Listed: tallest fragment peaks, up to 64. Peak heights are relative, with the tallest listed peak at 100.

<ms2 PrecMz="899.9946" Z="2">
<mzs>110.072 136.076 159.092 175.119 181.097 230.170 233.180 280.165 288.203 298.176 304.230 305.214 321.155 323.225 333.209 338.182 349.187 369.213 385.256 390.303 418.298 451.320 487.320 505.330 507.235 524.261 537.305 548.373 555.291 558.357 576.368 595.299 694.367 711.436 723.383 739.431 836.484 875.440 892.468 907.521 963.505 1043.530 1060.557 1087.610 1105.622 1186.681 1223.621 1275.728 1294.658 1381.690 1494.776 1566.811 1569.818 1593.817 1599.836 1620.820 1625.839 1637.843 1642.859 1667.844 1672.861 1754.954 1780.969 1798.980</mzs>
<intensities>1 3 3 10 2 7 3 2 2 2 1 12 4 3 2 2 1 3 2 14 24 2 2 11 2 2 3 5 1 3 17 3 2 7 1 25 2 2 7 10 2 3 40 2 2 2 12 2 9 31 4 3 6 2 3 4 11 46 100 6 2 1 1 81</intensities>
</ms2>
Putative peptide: [TMTpro]-ISAYPAPTVAWYR [firm]
PTMs: a TMTpro tag on the N-terminus | Chemical formula: C80[13C]7H128N18[15N]2O21 | Calculated mass: 1797.9738 Da | Precursor mass error: +0.4 ppm | Bond coverage: 11 of 12 | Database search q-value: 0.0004 | Taxon: Python bivittatus | Observed mass: 1797.975 Da
Peak assignments: y1 +R at 175.12, y2 +Y at 338.18, y3 +W at 524.26, y4 +A at 595.30, y5 +V at 694.37, y7 +PT at 892.47, y8 +A at 963.51, y9 +P at 1060.56, y10 +Y at 1223.62, y11 +A at 1294.66, y12 +S at 1381.69, b1 +[TMTpro]-I at 418.30, b2 +S at 505.33, b3 +A at 576.37, b4 +Y at 739.43, b5 +P at 836.48, b6 +A at 907.52, b8 +PT at 1105.62, b10 +VA at 1275.73, y2-NH3 at 321.16, y3-NH3 at 507.24, y7-NH3 at 875.44, y9-NH3 at 1043.53, b2-H2O at 487.32, b3-H2O at 558.36, b8-H2O at 1087.61, b9-H2O at 1186.68, a1 at 390.30, a3 at 548.37, a4 at 711.44, precursor at 1798.98, int PTV-H2O at 280.17, int PTV at 298.18, int APTV at 369.21, int PAPTVA at 537.31, int PTVAW at 555.29, imm. Y at 136.08, imm. W at 159.09, intact tag at 305.21

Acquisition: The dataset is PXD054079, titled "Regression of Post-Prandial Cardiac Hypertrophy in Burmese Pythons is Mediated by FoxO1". The specimen is from Python bivittatus. Protease for the digest: trypsin. The instrument in this experiment was Q Exactive HF-X. Note that fragments of known charge are reported as if singly charged.